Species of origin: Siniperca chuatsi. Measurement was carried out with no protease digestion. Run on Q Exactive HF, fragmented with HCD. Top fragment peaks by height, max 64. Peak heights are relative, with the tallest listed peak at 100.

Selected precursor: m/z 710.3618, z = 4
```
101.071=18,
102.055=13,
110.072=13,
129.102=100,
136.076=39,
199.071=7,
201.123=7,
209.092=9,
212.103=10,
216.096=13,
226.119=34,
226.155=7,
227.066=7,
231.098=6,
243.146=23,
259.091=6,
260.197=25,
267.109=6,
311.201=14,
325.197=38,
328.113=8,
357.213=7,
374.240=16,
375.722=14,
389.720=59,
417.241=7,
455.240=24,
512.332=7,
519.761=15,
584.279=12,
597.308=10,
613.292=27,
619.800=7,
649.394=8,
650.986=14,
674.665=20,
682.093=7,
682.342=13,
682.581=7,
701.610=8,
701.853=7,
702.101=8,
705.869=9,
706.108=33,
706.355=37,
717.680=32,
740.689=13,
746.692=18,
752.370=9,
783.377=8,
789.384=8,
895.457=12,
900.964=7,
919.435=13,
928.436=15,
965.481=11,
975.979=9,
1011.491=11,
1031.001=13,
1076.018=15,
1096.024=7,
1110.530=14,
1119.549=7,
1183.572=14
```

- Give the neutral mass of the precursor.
  2837.418 Da = 4 × (m/z − 1.00728).

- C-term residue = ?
  Leucine or isoleucine, L/I.

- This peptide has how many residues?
  Length: 24 residues.

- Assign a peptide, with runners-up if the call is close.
  RKVQHEMEEAQERADIAESQVNKL
Match confidence: firm, 98%
Close rivals: none found

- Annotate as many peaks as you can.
  101.071 is immonium Q | 102.055 is immonium E | 110.072 is immonium H | 216.096 is internal SQ | 231.098 is internal EE-CO | 243.146 is internal NK | 259.091 is internal EE | 260.197 is y(2)+ | 267.109 is internal HE | 325.197 is b(5)++ | 357.213 is y(3)-NH3+ | 374.240 is y(3)+ | 389.720 is b(6)++ | 455.240 is b(7)++ | 512.332 is b(4)+ | 519.761 is b(8)++ | 584.279 is b(9)++ | 613.292 is b(15)+++ | 619.800 is b(10)++ | 649.394 is b(5)+ | 650.986 is b(16)+++ | 674.665 is b(17)+++ | 706.108 is prec-NH3++++ | 706.355 is prec-NH3++++ isotope | 717.680 is b(18)+++ | 746.692 is b(19)+++ | 789.384 is b(20)+++ | 900.964 is y(16)++ | 919.435 is b(15)++ | 965.481 is y(17)++ | 975.979 is b(16)++ | 1011.491 is b(17)++ | 1031.001 is y(18)++ | 1076.018 is b(18)++ | 1110.530 is b(19)-H2O++ | 1183.572 is b(20)++

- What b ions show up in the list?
  b4, b5, b6, b7, b8, b9, b10, b15, b16, b17, b18, b19 and b20.

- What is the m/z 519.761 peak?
  Ion b(8)++ is the peak at m/z 519.761: the first 8 residues (RKVQHEME), charge 2+.

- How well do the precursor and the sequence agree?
  We calculate m/z 710.3595, so the error is +3.2 ppm.

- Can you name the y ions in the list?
  y2, y3, y16, y17 and y18.